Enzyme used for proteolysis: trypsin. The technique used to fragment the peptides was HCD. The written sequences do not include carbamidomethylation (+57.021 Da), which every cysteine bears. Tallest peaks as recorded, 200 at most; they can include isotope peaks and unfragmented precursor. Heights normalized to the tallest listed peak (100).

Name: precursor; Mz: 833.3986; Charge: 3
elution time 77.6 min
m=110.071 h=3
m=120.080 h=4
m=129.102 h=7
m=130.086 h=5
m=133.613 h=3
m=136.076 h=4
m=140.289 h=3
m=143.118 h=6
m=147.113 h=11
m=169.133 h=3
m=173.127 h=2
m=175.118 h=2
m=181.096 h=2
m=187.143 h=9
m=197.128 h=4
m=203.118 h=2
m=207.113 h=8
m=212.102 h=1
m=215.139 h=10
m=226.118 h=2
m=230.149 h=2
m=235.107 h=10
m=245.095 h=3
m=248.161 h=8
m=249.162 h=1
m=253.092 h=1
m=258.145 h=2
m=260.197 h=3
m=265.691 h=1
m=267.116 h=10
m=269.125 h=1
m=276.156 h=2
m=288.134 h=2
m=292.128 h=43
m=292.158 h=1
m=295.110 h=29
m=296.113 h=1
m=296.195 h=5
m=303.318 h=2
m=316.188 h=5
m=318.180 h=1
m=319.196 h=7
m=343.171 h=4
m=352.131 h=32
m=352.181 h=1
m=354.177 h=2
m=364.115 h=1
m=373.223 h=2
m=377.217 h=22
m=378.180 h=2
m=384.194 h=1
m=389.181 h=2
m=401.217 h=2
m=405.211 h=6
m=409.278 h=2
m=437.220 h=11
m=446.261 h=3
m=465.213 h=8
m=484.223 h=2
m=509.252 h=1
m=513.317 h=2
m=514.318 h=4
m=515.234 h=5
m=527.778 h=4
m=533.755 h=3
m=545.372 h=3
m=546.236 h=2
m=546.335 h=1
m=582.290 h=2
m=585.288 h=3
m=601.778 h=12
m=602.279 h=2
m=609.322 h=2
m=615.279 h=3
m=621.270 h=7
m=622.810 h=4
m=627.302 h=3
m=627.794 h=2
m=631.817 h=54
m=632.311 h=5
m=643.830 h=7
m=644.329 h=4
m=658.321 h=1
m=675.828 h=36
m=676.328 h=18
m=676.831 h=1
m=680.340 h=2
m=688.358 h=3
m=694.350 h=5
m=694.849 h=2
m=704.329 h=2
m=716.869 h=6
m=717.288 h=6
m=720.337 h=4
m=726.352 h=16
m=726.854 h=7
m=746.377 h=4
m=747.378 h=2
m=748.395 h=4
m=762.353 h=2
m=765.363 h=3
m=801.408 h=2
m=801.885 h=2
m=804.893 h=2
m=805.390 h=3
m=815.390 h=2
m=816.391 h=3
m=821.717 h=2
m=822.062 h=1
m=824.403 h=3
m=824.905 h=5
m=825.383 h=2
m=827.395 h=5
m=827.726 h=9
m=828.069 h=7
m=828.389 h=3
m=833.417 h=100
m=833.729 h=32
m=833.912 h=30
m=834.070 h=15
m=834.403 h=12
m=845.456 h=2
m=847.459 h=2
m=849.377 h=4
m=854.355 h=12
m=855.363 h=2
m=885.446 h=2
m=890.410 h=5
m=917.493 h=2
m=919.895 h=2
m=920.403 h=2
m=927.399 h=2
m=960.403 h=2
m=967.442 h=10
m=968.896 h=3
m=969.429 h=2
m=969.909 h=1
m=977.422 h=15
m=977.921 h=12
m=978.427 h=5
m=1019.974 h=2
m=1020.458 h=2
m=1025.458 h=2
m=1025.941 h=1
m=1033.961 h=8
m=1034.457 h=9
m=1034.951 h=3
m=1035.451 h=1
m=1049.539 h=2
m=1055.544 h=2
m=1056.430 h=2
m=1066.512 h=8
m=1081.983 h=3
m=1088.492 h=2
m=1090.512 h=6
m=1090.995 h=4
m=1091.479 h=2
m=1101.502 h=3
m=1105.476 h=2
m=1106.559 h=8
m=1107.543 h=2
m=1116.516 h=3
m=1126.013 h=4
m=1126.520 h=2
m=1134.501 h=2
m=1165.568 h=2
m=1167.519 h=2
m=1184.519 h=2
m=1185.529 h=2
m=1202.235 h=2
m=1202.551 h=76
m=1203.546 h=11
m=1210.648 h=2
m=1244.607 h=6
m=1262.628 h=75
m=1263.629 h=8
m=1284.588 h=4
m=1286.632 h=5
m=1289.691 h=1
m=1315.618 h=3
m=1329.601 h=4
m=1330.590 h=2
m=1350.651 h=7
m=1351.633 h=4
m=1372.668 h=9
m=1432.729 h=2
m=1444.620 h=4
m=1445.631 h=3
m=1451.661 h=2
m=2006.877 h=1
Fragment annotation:
147.113  y1 +K
248.161  y2 +T
319.196  y3 +A
545.372  y5 +LL
917.493  y8 +QED
527.778  y9^2 +H
585.288  y10^2 +D
1284.588  y11 +D
804.893  y14^2 +PNL
343.171  b3 +RAD
615.279  b6 +ANS
762.353  b7 +F
890.410  b9 +AG
1101.502  b11 +PN
1329.601  b13 +LD
1444.620  b14 +D
919.895  b17^2 +HQE
977.422  b18^2 +D
1033.961  b19^2 +L
1090.512  b20^2 +L
1126.013  b21^2 +A
129.102  y1-18
130.086  y1-17
230.149  y2-18
824.403  y15-18^2
824.905  y15-17^2
815.390  b8-18
968.896  b18-17^2
1025.458  b19-17^2
1081.983  b20-17^2
1167.519  b22-18^2
827.395  prec-18^3
110.071  imm(H)
120.080  imm(F)
249.162  y2+i
805.390  y14^2+i
827.726  prec-18^3+i
920.403  b17^2+i
977.921  b18^2+i
978.427  b18^2+2i
1034.457  b19^2+i
1034.951  b19^2+2i
1035.451  b19^2+3i
1126.520  b21^2+i
1445.631  b14+i
First choice: RADANSFAGPNLDDHQEDLLATK - 99%
Modified residues: none
Error: -3.7 ppm
Share of listed intensity explained: 16%
Bond coverage: 15 of 22
Precursor neutral mass: 2497.174 Da
Residues whose order the peaks leave open: R1-D3, A4-S6, A8-G9, P10-N11, Q16-E17
Looks chimeric with: M(+15.99)FGLPQQEVSEEEK (2+, m/z 833.88): y2 276.156, b2 295.110, b3 352.131, b4 465.213, y5 621.270, y6 720.337, y7 849.377, y10 1202.551